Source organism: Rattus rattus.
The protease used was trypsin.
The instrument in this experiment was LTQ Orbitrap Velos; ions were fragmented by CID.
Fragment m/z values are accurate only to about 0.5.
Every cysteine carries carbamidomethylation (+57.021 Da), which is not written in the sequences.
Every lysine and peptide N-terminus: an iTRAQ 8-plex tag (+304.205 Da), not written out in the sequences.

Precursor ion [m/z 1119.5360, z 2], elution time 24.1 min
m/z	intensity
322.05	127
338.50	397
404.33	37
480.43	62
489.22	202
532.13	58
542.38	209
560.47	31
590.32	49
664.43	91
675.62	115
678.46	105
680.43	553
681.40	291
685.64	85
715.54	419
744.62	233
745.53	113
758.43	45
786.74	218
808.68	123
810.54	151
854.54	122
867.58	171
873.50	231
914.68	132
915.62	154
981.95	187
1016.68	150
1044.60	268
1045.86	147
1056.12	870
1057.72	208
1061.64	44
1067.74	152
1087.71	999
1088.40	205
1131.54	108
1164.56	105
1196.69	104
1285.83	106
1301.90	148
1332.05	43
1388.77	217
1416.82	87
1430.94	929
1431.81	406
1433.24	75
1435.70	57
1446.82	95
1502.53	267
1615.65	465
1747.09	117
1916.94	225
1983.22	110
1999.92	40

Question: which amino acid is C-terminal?
Arginine, written R.

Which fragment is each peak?
322.05 → y2
808.68 → y6
404.33 → b1
560.47 → b2
786.74 → b4
915.62 → b5
1044.60 → b6
1301.90 → b8
1430.94 → b9
1916.94 → b13
1435.70 → y11-NH3
542.38 → b2-H2O
758.43 → a4
1016.68 → a6
1431.81 → b9 iso1

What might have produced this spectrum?
VRPEEEQEEPLM[Oxidation]EM[Oxidation]R (98%)

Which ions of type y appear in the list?
y2 and y6.

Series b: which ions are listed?
b1, b2, b4, b5, b6, b8, b9 and b13.

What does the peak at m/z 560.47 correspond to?
It is b2 at m/z 560.47: the first 2 residues (VR), charge 1+.

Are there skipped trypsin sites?
No.